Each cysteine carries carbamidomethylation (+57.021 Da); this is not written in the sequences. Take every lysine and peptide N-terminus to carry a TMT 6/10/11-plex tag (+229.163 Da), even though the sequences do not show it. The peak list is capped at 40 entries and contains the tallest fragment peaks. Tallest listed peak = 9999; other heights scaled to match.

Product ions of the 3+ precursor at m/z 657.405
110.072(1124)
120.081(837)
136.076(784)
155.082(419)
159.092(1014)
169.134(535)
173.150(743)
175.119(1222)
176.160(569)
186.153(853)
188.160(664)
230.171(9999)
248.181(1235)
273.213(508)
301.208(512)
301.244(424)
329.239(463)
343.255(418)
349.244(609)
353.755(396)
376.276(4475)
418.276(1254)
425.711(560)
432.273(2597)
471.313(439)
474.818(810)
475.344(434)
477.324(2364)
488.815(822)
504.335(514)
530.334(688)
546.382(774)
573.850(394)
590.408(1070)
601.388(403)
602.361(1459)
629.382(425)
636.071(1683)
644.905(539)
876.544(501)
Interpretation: FKELM[Oxidation]SGLITK
ID confidence: 0.99
Monoisotopic mass: 1969.1891 Da
Bond coverage: 5 of 10
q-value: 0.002
Organism: Emiliania huxleyi
Observed mass: 1969.193 Da
Annotation: 120.081 imm F | 230.171 tag ion | 349.244 a1+ | 376.276 y1+ | 432.273 b3++ | 477.324 y2+ | 488.815 b4++ | 590.408 y3+ | 636.071 p-CH4SO+++

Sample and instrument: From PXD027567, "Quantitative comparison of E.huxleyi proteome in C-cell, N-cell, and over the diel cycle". In terms of species, the sample is from Emiliania huxleyi. Enzyme used for proteolysis: trypsin. Instrument = Q Exactive HF; fragmentation = HCD.